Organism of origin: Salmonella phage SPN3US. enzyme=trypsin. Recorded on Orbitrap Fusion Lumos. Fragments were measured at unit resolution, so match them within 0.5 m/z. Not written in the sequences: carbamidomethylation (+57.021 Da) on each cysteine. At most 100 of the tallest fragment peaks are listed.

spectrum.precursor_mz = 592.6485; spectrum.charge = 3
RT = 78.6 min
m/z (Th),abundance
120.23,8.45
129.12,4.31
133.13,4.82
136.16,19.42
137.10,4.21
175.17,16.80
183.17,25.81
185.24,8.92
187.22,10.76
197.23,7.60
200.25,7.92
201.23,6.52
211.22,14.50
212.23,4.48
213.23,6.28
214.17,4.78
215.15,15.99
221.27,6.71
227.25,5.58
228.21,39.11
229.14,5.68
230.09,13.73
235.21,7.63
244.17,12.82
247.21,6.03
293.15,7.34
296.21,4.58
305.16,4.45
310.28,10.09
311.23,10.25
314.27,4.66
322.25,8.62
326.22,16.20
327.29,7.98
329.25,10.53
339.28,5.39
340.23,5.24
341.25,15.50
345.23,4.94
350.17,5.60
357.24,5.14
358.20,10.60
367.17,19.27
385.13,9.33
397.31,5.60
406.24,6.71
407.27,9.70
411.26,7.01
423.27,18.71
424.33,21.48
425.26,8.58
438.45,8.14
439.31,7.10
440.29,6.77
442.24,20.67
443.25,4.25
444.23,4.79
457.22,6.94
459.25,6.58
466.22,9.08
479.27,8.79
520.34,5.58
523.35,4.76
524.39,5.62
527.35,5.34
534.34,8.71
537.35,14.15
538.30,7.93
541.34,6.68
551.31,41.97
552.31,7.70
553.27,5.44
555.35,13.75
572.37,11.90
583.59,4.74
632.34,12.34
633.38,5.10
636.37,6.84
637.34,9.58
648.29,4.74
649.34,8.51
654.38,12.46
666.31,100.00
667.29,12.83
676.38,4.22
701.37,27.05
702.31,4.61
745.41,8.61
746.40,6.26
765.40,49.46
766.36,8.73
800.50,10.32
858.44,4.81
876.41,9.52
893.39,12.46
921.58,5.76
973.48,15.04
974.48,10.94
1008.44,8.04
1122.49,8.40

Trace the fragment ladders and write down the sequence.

The precursor ion (m/z 592.6485, charge 3+) has a neutral mass of 1774.924 Da.

From the C-terminus, the y series, with water plus one proton (19.018) as its origin:
y1 175.17: +156.15 = R
y2 322.25: +147.08 = F
y3 423.27: +101.02 = T
y4 551.31: +128.04 = K/Q
y5 666.31: +115.00 = D
y6 765.40: +99.09 = V
y7 893.39: +127.99 = K/Q
y8 1008.44: +115.05 = D
y9 1122.49: +114.05 = N
Last y -> MH+ (whole peptide): 653.44 = a gap (residues unknown)

Here is the b series, read from the N-terminus and starting from a proton (1.007):
b2 228.21: +227.20 = a mass that would fit A + R, or K/Q + V, or L/I + N
b3 341.25: +113.04 = L/I
b4 442.24: +100.99 = T
b5 555.35: +113.11 = L/I
b6 654.38: +99.03 = V

That gives [227.20 Da]LTLVND(K/Q)VD(K/Q)TFR; these steps do not settle the rest. Leu and Ile weigh the same, so both are written L.

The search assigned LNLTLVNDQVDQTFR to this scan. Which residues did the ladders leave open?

- LN: calculated 227.127, observed 227.20
Total: 1774.921 Da calculated, 1774.924 Da from the precursor.

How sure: 99%
Ion assignments: imm F 120.23, y1 175.17, b2 228.21, y2-NH3 305.16, y2 322.25, b3 341.25, y3-NH3 406.24, y3 423.27, b4-H2O 424.33, b4 442.24, b4 isotope 443.25, a5 527.35, b5-H2O 537.35, y4 551.31, y4 isotope 552.31, b5 555.35, b6-H2O 636.37, y5-H2O 648.29, y5-NH3 649.34, b6 654.38, y5 666.31, y5 isotope 667.29, y6 765.40, y6 isotope 766.36, y7-NH3 876.41, y7 893.39, y8 1008.44, y9 1122.49